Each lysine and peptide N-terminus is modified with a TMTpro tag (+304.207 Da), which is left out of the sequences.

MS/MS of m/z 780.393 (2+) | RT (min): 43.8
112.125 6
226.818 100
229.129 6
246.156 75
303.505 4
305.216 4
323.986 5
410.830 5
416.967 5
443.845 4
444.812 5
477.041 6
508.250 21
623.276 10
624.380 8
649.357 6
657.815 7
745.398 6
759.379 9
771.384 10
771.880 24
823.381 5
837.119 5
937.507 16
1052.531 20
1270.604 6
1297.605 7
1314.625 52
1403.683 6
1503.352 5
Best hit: YRPTDDFDAR (fairly high)
Chemical formula: C62[13C]7H103N17[15N]2O22
Calculated mass: 1558.7701 Da
Backbone bonds with an ion: 4 of 9
Measured neutral mass: 1558.771 Da
Interpreted peaks: 229.129 (y2-NH3) | 246.156 (y2) | 305.216 (tag ion) | 508.250 (y4) | 623.276 (y5) | 624.380 (b2) | 657.815 (b8²⁺) | 771.384 (precursor-H2O²⁺) | 771.880 (precursor-NH3²⁺) | 937.507 (b5) | 1052.531 (b6) | 1297.605 (b8-NH3) | 1314.625 (b8)

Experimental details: Protease: trypsin. Acquired on Orbitrap Fusion Lumos.